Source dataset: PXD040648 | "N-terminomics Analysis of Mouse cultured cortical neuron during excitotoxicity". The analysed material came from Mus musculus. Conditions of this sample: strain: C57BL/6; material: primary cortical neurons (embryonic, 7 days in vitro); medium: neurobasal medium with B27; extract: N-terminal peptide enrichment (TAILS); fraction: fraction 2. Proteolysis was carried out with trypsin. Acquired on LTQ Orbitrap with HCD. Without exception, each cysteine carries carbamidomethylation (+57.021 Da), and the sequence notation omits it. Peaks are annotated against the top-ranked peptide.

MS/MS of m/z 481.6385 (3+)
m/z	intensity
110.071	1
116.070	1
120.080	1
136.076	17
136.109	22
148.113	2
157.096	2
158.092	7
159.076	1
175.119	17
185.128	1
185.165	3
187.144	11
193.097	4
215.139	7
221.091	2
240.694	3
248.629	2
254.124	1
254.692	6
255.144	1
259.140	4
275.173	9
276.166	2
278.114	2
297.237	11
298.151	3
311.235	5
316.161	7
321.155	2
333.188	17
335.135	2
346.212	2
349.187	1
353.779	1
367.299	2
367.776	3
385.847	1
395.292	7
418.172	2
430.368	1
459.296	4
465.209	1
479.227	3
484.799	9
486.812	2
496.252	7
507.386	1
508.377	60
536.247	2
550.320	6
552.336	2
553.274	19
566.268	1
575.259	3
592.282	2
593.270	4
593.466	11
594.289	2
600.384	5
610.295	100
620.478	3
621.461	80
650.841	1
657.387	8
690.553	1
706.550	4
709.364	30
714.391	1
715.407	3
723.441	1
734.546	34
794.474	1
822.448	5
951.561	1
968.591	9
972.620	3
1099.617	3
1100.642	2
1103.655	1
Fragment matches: 136.076 = immonium Y; 136.109 = a1; 157.096 = internal VG; 158.092 = y1-NH3; 159.076 = internal GT; 175.119 = y1; 185.128 = internal AL; 193.097 = internal GY-CO; 221.091 = internal GY; 248.629 = y4(2+); 254.692 = b4(2+); 259.140 = y2-NH3; 276.166 = y2; 278.114 = internal GGY; 311.235 = b5(2+); 316.161 = y3-NH3; 333.188 = y3; 335.135 = internal GGYG; 367.299 = a3; 367.776 = b6(2+); 395.292 = b3; 479.227 = y4-NH3; 496.252 = y4; 508.377 = b4; 536.247 = y5-NH3; 553.274 = y5; 592.282 = y6-H2O; 593.270 = y6-NH3; 593.466 = a5; 610.295 = y6; 621.461 = b5; 706.550 = a6; 709.364 = y7; 734.546 = b6; 822.448 = y8
Leading candidate: (+32.06)-MK(+32.06)ALILVGGYGTR
Estimated probability: 0.90
Lower-ranked matches: none
Mods: a deuterated dimethyl label on the N-terminus and a deuterated dimethyl label on K2 | Elemental formula: C66H107[2H]8N17O16S | Monoisotopic mass: 1441.8931 Da | Precursor mass error: +0.4 ppm | Share of listed intensity explained: 78% | Species: Mus musculus | Observed mass: 1441.894 Da | Stretches of unproven order: M1-A3